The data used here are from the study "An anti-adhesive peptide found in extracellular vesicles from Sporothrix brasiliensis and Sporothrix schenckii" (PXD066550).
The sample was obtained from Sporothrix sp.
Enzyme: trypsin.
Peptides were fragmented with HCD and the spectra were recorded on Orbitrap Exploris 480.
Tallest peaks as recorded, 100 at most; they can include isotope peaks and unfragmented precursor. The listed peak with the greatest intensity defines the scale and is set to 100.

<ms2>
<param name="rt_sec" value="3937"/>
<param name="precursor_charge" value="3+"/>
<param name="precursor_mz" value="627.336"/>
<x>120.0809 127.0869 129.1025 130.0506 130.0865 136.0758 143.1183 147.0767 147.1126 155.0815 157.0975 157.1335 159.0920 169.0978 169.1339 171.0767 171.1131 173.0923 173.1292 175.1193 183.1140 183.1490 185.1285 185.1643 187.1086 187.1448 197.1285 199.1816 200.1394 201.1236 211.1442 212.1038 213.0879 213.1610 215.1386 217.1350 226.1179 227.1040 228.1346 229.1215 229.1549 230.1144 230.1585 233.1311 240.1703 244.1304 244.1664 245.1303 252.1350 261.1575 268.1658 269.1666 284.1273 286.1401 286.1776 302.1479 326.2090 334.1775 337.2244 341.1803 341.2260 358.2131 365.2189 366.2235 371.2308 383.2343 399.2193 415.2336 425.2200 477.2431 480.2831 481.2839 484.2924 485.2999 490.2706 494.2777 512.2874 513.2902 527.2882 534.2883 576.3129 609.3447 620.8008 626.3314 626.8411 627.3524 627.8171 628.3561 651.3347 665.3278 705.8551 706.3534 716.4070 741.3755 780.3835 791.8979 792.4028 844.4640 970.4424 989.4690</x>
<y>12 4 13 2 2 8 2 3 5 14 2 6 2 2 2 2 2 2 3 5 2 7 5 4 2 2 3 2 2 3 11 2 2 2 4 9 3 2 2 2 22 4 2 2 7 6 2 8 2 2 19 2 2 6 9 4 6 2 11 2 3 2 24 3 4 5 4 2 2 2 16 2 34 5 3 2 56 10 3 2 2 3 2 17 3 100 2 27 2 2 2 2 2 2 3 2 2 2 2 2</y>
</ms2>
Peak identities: y1-H2O (129.1025), y2-NH3 (244.1304), a2 (157.1335), b2 (185.1285), y1 (147.1126), y1-NH3 (130.0865), y15++ (741.3755), y16++ (791.8979), y2 (261.1575), y16++ 13C (792.4028), y14++ 13C (706.3534), y14++ (705.8551), y12++ (620.8008), y8 (844.4640)
Sequences that fit:
1. LAITAGIGSDHVDLNAANK (confidence 90%)
Chemical formula: C80H134N24O28
Monoisotopic mass: 1878.9799 Da
Matched intensity: 8%
Backbone bonds with an ion: 8 of 18
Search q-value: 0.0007
Order not shown by the fragments: L1-A2, G6-I7, G8-H11, V12-A17